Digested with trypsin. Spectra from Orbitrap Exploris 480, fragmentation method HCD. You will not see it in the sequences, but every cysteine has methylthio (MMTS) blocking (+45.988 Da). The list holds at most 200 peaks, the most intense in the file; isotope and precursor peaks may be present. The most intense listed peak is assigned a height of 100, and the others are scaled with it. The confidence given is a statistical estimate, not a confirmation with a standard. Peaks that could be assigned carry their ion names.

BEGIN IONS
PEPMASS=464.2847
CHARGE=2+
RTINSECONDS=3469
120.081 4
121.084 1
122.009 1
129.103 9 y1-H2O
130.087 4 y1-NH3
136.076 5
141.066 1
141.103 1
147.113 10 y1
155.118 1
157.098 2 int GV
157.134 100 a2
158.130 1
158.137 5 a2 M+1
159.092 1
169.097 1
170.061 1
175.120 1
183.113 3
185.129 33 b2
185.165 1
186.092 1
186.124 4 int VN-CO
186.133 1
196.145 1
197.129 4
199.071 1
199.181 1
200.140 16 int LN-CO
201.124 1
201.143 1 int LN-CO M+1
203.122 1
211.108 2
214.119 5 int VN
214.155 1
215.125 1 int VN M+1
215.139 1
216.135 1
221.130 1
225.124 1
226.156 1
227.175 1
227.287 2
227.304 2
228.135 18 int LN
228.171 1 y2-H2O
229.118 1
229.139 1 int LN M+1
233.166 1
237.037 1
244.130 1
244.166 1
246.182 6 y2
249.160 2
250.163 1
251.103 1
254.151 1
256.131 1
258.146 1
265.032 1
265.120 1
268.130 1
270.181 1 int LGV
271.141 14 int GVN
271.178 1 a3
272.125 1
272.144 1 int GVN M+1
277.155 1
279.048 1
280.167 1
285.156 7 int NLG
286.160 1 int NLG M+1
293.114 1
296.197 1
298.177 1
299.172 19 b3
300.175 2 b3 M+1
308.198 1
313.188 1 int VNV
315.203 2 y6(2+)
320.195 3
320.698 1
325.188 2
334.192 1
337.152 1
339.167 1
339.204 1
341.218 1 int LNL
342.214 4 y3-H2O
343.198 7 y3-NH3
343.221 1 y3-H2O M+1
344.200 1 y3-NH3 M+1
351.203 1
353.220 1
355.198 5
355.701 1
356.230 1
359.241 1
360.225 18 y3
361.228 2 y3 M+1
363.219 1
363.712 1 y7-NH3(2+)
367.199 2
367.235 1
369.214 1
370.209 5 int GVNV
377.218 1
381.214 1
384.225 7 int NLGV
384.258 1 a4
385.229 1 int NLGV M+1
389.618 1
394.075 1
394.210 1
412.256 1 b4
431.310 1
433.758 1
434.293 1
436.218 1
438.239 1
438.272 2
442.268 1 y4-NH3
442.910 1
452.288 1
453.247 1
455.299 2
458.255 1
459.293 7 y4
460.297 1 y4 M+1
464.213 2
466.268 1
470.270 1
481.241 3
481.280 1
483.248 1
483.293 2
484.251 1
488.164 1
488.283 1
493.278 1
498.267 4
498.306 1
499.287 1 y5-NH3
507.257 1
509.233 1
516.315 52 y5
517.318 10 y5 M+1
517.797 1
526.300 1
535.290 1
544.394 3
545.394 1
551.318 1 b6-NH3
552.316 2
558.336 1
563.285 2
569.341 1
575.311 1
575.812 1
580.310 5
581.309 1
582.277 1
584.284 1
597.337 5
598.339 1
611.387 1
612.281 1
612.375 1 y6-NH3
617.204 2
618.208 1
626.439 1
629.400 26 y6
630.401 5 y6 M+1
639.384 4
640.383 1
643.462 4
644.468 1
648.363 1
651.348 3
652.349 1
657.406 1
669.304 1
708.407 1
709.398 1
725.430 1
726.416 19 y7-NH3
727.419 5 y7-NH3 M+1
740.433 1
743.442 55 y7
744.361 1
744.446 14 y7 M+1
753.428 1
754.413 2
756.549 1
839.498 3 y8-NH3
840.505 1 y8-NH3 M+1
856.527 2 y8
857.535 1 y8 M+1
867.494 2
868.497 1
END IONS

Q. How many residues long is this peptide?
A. Its length is 9 residues.

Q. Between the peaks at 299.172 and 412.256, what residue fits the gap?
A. Gap: 113.084 | Match: leucine or isoleucine (L/I) | Residue mass: 113.084

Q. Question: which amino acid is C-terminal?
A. Lysine, K.

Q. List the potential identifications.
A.
1) ALNLGVNVK | 0.99

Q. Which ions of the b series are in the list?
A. b2, b3 and b4.

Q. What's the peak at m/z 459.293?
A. m/z 459.293 is y4: the last 4 residues (VNVK), charge 1+.